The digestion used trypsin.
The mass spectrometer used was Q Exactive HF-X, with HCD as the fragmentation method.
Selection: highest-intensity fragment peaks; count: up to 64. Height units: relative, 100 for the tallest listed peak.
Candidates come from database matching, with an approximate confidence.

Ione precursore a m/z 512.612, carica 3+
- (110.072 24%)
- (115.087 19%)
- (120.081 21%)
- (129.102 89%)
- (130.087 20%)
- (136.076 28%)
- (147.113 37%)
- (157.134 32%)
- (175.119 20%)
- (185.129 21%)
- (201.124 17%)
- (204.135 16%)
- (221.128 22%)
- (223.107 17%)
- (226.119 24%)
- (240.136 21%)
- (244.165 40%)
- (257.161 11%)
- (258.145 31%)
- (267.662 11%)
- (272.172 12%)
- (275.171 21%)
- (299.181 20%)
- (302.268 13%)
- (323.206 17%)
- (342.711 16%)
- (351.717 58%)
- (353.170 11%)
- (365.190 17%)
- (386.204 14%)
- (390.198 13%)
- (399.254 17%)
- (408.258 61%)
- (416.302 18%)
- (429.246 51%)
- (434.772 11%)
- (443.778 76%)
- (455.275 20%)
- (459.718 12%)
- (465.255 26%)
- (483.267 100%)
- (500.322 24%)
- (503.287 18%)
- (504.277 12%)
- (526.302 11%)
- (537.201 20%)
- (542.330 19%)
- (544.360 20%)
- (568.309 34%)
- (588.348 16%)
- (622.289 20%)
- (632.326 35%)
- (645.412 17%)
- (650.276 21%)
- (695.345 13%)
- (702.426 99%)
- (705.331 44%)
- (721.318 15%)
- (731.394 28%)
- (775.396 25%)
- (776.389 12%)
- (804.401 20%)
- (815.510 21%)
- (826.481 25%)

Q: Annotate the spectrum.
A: y6 (702.426), y1-H2O (129.102), y8(2+) (443.778), y7(2+) (408.258), y6(2+) (351.717), y1 (147.113), b2 (258.145), y9(2+) (500.322), b5 (650.276), y7 (815.510), b2-H2O (240.136), y1-NH3 (130.087), y4 (544.360), b4 (537.201), a5 (622.289), y3 (416.302), y5 (645.412), y7-H2O(2+) (399.254), y5(2+) (323.206), y6-H2O(2+) (342.711), b6 (721.318), b3 (386.204), y8-H2O(2+) (434.772)

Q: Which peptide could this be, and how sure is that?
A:
- KEQC(triox)LALGTQLRK - 90%

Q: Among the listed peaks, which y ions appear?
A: y1, y3, y4, y5, y6, y7, y8 and y9.

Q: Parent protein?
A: Photosystem I reaction center subunit II (psaD, D1J785), residues 63 to 75.